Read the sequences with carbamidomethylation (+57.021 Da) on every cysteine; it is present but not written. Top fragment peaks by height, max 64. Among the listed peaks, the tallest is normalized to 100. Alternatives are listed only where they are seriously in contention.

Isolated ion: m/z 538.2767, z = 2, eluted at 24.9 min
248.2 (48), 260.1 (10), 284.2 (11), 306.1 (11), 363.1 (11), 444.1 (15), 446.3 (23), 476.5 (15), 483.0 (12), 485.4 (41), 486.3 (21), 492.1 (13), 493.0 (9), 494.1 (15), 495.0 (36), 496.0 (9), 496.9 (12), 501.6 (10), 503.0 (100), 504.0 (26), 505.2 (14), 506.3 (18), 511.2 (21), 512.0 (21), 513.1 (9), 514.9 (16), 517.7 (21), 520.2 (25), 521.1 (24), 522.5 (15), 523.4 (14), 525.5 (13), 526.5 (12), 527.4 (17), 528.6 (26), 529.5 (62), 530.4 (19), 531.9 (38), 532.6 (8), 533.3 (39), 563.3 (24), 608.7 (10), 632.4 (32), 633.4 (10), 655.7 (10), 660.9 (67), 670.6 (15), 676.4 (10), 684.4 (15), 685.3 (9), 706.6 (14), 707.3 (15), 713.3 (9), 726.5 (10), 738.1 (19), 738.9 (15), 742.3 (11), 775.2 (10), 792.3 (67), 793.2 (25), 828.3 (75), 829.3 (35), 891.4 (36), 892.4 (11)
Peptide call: SPVCVGLDTK
Certainty: 0.99
Competing matches: nothing close
Mods: only the fixed ones; Elemental formula: C45H78N12O16S; Calculated monoisotopic mass: 1074.5379 Da; Matched intensity: 38%; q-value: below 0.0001; Protein: Orotidine 5'-phosphate decarboxylase (pyrF, A0AAC9QSU6); Position in protein: 13-22; Species: Eubacterium limosum; Observed mass: 1074.539 Da; Order taken from the database: G6-L7, T9-K10
Assigned peaks:
248.2 48 y2
260.1 10 none
284.2 11 b3
306.1 11 none
363.1 11 y3
444.1 15 b4
446.3 23 y8^2
476.5 15 none
483.0 12 none
485.4 41 none
486.3 21 none
492.1 13 none
493.0 9 none
494.1 15 none
495.0 36 y9^2
496.0 9 none
496.9 12 none
501.6 10 none
503.0 100 none
504.0 26 none
505.2 14 none
506.3 18 none
511.2 21 none
512.0 21 none
513.1 9 none
514.9 16 none
517.7 21 none
520.2 25 none
521.1 24 none
522.5 15 none
523.4 14 none
525.5 13 none
526.5 12 none
527.4 17 none
528.6 26 none
529.5 62 precursor-H2O^2
530.4 19 none
531.9 38 none
532.6 8 none
533.3 39 y5
563.3 24 none
608.7 10 none
632.4 32 y6
633.4 10 y6 M+1
655.7 10 none
660.9 67 none
670.6 15 none
676.4 10 none
684.4 15 none
685.3 9 none
706.6 14 none
707.3 15 none
713.3 9 b7
726.5 10 none
738.1 19 none
738.9 15 none
742.3 11 none
775.2 10 none
792.3 67 y7
793.2 25 y7 M+1
828.3 75 b8
829.3 35 b8 M+1
891.4 36 y8
892.4 11 y8 M+1

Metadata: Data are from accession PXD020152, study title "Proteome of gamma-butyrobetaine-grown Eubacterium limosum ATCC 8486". The material is from Eubacterium limosum. Sample conditions: strain: ATCC 8486; genome: CP019962.1; material: cells; treatment: gamma-butyrobetaine as growth substrate; dose: 50 mM; medium: defined anaerobic low salt medium. Digestion: trypsin. The mass spectrometer was Orbitrap Fusion. Low-resolution MS/MS; allow 0.5 m/z on fragment masses.